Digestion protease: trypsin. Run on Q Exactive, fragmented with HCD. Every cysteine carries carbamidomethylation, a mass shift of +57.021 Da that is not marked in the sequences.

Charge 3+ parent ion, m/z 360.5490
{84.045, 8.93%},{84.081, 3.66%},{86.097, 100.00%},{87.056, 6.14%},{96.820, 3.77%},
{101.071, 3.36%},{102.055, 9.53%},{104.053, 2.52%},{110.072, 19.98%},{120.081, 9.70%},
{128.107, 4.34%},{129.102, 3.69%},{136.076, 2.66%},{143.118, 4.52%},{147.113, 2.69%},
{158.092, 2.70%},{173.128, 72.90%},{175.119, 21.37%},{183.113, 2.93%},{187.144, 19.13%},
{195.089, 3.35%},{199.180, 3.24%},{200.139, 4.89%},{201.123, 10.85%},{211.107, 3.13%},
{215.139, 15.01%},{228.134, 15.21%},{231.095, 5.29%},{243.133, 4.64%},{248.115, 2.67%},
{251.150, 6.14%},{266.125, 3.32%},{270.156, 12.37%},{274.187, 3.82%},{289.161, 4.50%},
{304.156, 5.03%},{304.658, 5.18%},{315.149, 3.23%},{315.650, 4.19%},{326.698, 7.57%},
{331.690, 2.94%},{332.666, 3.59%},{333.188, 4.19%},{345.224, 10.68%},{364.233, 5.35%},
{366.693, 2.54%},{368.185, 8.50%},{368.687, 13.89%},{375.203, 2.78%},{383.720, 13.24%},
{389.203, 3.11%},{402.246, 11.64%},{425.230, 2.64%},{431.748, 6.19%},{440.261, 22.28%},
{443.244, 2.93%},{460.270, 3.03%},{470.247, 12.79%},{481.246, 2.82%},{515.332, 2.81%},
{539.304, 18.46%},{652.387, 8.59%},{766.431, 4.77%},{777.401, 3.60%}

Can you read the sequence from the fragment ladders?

Taking the precursor at m/z 360.5490 with its charge of 3+, we get a neutral mass of 1078.625 Da.

Stepping through the y ions from the C-terminus, beginning from water plus a proton (19.018):
y1 175.119: +156.101 = R
y2 289.161: +114.042 = N
y3 402.246: +113.085 = L/I
y4 539.304: +137.058 = H
y5 652.387: +113.083 = L/I
y6 766.431: +114.044 = N
What remains between the final y ion and the whole peptide (MH+)? 313.20 = unidentified residues

What the steps support is [gap 313.20]NLHLNR; they leave the rest open. I and L are not distinguished.

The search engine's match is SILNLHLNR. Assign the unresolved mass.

- SIL: calculated 313.200, observed 313.20
Whole peptide: calculated 1078.625 Da, measured 1078.625.

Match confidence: near certain
Peak assignments:
ion	m/z
imm L/I	86.097
imm N	87.056
imm H	110.072
y1-NH3	158.092
a2	173.128
y1	175.119
b2-H2O	183.113
int. LN-CO	200.139
b2	201.123
int. LN	228.134
int. LH	251.150
y4++	270.156
y2	289.161
y5++	326.698
int. LHL	364.233
y6-NH3++	375.203
y6++	383.720
y3	402.246
y7-NH3++	431.748
y7++	440.261
y4	539.304
y5	652.387
y6	766.431